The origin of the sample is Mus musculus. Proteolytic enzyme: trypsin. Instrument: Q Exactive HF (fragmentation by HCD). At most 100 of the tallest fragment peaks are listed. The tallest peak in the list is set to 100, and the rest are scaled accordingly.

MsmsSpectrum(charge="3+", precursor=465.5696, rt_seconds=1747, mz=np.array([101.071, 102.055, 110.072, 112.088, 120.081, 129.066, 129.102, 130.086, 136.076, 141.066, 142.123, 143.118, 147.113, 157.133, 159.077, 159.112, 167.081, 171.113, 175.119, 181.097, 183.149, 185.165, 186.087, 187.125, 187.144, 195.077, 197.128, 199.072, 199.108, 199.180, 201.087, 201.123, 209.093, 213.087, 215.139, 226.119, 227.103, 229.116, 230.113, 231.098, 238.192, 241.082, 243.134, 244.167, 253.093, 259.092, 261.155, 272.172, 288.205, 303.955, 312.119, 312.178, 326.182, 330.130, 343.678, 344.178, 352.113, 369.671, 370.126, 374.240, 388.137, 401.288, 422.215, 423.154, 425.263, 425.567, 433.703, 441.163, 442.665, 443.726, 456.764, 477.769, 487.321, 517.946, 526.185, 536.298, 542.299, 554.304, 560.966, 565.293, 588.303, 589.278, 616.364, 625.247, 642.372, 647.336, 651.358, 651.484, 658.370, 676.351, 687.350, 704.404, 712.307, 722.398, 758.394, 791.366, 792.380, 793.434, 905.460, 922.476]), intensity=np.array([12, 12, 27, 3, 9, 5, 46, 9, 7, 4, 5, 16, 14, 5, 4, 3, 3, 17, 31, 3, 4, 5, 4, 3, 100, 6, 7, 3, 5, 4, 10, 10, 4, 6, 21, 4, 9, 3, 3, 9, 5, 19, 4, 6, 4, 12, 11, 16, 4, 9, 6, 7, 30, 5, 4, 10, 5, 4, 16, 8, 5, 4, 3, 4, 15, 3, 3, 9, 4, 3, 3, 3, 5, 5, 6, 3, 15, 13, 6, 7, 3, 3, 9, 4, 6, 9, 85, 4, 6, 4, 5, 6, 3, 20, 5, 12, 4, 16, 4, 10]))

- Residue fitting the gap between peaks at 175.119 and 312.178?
  The gap is 137.059, which matches histidine (H), residue mass 137.059.

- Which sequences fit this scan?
  TIEEEAAPEIHR (0.99)

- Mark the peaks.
  102.06 = immonium E, 110.07 = immonium H, 112.09 = immonium R-17, 175.12 = y1, 187.14 = a2, 197.13 = b2-18, 199.11 = int(PE-28), 201.09 = int(EA), 209.09 = int(PE-18), 215.14 = b2, 227.10 = int(PE), 231.10 = int(EE-28), 241.08 = int(EE-18), 243.13 = int(IE), 259.09 = int(EE), 312.12 = int(EEA-18), 312.18 = y2, 326.18 = y5^2, 330.13 = int(EEA), 344.18 = b3, 370.13 = int(EEE-18), 388.14 = int(EEE), 425.26 = y3, 536.30 = y4-18, 554.30 = y4, 651.36 = y5, 722.40 = y6, 793.43 = y7, 922.48 = y8

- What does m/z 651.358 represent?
  It is y5 at m/z 651.358: the last 5 residues (PEIHR), charge 1+.

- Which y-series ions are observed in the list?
  y1, y2, y3, y4, y5, y6, y7 and y8.